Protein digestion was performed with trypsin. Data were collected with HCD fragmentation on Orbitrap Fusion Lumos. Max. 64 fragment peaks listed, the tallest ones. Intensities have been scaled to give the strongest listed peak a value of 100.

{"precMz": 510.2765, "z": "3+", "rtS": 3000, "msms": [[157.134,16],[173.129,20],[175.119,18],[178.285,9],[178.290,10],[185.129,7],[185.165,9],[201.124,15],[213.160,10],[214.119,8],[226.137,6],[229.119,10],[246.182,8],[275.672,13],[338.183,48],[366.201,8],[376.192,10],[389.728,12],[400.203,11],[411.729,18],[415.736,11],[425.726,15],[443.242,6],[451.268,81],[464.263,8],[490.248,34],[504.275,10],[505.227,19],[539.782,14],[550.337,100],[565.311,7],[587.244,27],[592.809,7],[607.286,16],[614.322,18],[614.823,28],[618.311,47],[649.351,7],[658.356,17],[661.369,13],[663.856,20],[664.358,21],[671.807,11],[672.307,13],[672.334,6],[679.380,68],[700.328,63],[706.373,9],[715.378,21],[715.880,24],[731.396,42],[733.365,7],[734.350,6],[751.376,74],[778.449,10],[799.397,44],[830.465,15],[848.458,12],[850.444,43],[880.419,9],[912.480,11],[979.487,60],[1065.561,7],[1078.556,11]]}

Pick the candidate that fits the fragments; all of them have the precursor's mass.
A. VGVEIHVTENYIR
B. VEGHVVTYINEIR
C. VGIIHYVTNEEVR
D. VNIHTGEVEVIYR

Best fit: D

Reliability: secure
Marked peaks:
m/z 175.119: y1
m/z 338.183: y2
m/z 451.268: y3
m/z 226.137: y3++
m/z 550.337: y4
m/z 275.672: y4++
m/z 679.380: y5
m/z 778.449: y6
m/z 389.728: y6++
m/z 1065.561: y9
m/z 658.356: y11++
m/z 715.378: y12++
m/z 214.119: b2
m/z 464.263: b4
m/z 565.311: b5
m/z 751.376: b7
m/z 376.192: b7++
m/z 850.444: b8
m/z 425.726: b8++
m/z 979.487: b9
m/z 490.248: b9++
m/z 1078.556: b10
m/z 539.782: b10++
m/z 661.369: y5-H2O
m/z 592.809: y10-H2O++
m/z 649.351: y11-H2O++
m/z 706.373: y12-H2O++
m/z 733.365: b7-H2O
m/z 734.350: b7-NH3
m/z 504.275: prec-H2O+++
m/z 185.165: internal VI-CO
m/z 201.124: internal EV-CO
m/z 213.160: internal VI
m/z 229.119: internal EV
m/z 715.880: y12++ iso1
Another precursor seems to contribute: REEDGIVLIDQDK [z=3] - y4 505.227, b5 587.244, y5 618.311, b6 700.328, y6 731.396, b7 799.397, y7 830.465, b8 912.480